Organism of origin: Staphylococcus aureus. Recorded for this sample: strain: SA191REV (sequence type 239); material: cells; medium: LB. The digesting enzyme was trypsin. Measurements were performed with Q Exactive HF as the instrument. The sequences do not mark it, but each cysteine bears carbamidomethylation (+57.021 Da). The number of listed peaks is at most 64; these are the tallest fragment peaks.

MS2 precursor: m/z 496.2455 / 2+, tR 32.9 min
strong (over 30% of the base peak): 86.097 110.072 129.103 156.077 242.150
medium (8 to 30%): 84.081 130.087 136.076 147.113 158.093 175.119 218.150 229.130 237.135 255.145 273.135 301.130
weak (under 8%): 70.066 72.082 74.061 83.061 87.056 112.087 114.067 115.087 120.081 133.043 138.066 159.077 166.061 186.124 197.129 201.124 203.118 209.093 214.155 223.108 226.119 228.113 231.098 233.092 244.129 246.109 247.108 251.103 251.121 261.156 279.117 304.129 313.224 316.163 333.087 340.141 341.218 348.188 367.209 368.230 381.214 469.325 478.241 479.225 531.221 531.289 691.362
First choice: HYTELSNK
Assignment confidence: 99%
Other candidates: nothing close
Mods: none
Molecular formula: C43H66N12O15
Mass error: -0.6 ppm
Matched intensity: 43%
Backbone bonds with an ion: 5 of 7
Protein's organism: Staphylococcus aureus
Order not shown by the fragments: H1-Y2, T3-E4
Assignments: imm T (74.061), imm K-17 (84.081), imm L/I (86.097), imm N (87.056), imm H (110.072), y1-18 (129.103), y1-17 (130.087), imm Y (136.076), y1 (147.113), y2-17 (244.129), y2 (261.156), a2 (273.135), b2 (301.130), y3 (348.188), b4 (531.221), y6 (691.362)